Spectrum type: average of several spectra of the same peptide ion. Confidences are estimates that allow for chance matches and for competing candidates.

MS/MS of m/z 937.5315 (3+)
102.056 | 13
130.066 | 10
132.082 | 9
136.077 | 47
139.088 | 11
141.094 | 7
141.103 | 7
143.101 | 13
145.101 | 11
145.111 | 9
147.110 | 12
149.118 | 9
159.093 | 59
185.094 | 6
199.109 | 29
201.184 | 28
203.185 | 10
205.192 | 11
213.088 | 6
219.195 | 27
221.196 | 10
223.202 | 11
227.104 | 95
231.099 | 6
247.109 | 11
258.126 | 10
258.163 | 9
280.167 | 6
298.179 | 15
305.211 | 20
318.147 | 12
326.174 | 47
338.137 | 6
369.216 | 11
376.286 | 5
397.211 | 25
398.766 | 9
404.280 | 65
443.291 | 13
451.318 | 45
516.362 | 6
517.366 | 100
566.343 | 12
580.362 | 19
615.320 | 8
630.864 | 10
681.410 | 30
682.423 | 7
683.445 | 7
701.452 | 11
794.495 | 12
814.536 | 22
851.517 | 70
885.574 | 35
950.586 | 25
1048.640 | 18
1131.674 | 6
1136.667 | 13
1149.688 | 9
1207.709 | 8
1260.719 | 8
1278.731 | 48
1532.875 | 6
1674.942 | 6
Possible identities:
1. [+304.2054]-VIPSIAYTEPEVAWVGLTEK[+304.2054] - 99%
Molecular formula: C117[13C]14H208N28[15N]2O37
Share of listed intensity explained: 77%
From protein: Dihydrolipoyl dehydrogenase (lpdA, P0A9P0)
Protein positions: 346-365
Taxon: Escherichia coli
Order not fixed by the main ion series: P3-S4, P10-V12
What each peak is: 517.37 b2, 227.10 internal EP, 851.52 y5, 404.28 b1, 159.09 immonium W, 1278.73 b9, 326.17 internal PEV, 136.08 immonium Y, 451.32 y1, 885.57 b6, 681.41 y3, 199.11 internal EP-CO, 950.59 y6, 397.21 internal PEVA, 814.54 b5, 305.21 cleaved tag, 580.36 y2, 1048.64 b7, 298.18 internal IPS, 102.06 immonium E, 1136.67 y7, 794.50 y4, 701.45 b4, 369.22 internal PSIA, 258.13 internal AW, 1149.69 b8, 1260.72 b9-H2O, 1207.71 y8, 682.42 y3 isotope, 683.45 b4-H2O, 213.09 internal TE-H2O, 231.10 internal TE, 1131.67 b8-H2O, 280.17 internal IPS-H2O, 185.09 internal PS, 1532.88 y11, 1674.94 b13, 376.29 a1

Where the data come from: The sample material stems from Escherichia coli. The technique used to fragment the peptides was HCD.